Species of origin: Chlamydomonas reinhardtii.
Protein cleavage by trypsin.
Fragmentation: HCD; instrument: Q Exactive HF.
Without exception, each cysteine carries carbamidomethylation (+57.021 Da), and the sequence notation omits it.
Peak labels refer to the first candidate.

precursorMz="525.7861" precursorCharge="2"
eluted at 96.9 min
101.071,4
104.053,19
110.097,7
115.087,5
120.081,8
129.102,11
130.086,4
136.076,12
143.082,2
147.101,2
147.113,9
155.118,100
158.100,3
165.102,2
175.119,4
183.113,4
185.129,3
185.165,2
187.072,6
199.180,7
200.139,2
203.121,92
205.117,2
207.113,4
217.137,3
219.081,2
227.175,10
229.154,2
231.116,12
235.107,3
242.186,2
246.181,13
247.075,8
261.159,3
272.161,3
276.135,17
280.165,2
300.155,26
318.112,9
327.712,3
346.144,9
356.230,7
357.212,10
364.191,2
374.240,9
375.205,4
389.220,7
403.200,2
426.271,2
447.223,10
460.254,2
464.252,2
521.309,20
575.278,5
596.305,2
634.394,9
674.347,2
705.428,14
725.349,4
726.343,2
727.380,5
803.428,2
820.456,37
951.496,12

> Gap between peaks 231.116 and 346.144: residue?
A difference of 115.028 is observed; it matches aspartate (D), residue mass 115.027.

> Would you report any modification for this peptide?
No modifications to list.

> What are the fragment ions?
147.113 y1 +K | 246.181 y2 +V | 374.240 y3 +Q | 521.309 y4 +F | 261.159 y4 2+ | 634.394 y5 +L | 705.428 y6 +A | 820.456 y7 +D | 951.496 y8 +M | 231.116 b2 +VM | 346.144 b3 +D | 129.102 y1-H2O | 130.086 y1-NH3 | 229.154 y2-NH3 | 356.230 y3-H2O | 357.212 y3-NH3 | 803.428 y7-NH3 | 203.121 a2 | 185.129 int AL | 187.072 int DA | 219.081 int MD-CO | 247.075 int MD | 276.135 int FQ | 300.155 int DAL | 318.112 int MDA | 375.205 int FQV | 389.220 int LFQ | 447.223 int DALF | 460.254 int ALFQ | 101.071 immonium Q | 104.053 immonium M | 120.081 immonium F

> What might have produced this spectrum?
VMDALFQVK (prob. 99%)

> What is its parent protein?
Dynein alpha chain, flagellar outer arm (ODA11, Q39610), residues 991 to 999; the same sequence is also encoded elsewhere (other genes: 1).

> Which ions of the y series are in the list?
y1, y2, y3, y4, y5, y6, y7 and y8.